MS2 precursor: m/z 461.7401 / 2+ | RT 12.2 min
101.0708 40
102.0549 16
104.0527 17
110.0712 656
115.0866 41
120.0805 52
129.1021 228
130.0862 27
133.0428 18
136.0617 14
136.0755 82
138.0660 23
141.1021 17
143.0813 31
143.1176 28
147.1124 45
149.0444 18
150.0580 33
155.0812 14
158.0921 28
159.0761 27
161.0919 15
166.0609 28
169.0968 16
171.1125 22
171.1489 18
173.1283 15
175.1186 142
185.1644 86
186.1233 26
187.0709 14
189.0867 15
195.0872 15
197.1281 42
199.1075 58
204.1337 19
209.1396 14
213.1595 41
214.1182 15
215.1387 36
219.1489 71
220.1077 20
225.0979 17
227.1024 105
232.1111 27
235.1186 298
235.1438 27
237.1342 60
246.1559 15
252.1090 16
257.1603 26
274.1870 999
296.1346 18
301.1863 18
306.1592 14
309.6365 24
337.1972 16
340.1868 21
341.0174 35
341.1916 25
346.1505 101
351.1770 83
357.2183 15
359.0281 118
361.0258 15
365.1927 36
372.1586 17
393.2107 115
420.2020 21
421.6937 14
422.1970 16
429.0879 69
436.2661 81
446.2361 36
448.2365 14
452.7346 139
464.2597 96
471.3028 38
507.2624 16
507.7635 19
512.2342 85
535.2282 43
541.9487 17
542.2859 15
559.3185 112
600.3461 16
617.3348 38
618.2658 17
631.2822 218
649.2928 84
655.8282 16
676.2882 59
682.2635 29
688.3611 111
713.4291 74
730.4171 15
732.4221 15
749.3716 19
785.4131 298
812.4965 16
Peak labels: {"102.0549": "Imm-E", "110.0712": "Imm-H", "143.1176": "int. IG-CO", "158.0921": "y1-NH3", "171.1125": "int. IG", "175.1186": "y1", "199.1075": "int. PE-CO", "227.1024": "int. PE", "235.1186": "b2", "257.1603": "y2-NH3", "274.1870": "y2", "340.1868": "int. PEI", "346.1505": "b3-H2O", "393.2107": "y7^2", "446.2361": "y4", "452.7346": "p-H2O^2", "512.2342": "int. PEIGD", "559.3185": "y5", "631.2822": "b6-H2O", "649.2928": "b6", "688.3611": "y6", "785.4131": "y7"}
Match: HPEIGDVR
Match confidence: 99%
Not ruled out: nothing close
PTMs: none
Theoretical neutral mass: 921.4668 Da
Explained intensity: 59%
From protein: 4-aminobutyrate aminotransferase GabT (gabT, P22256)
Protein's organism: Escherichia coli
Precursor neutral mass: 921.466 Da

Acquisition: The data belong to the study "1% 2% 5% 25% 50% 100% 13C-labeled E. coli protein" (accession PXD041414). The sample material stems from Escherichia coli. The sample: material: cells; medium: M9 minimal medium with glucose; extract: TCA-acetone protein extract, FASP tryptic digest; treatment: 13C-glucose labelling; dose: 5% 13C atom abundance. The enzyme used for digestion was trypsin. Instrument: Orbitrap Fusion (fragmentation by HCD).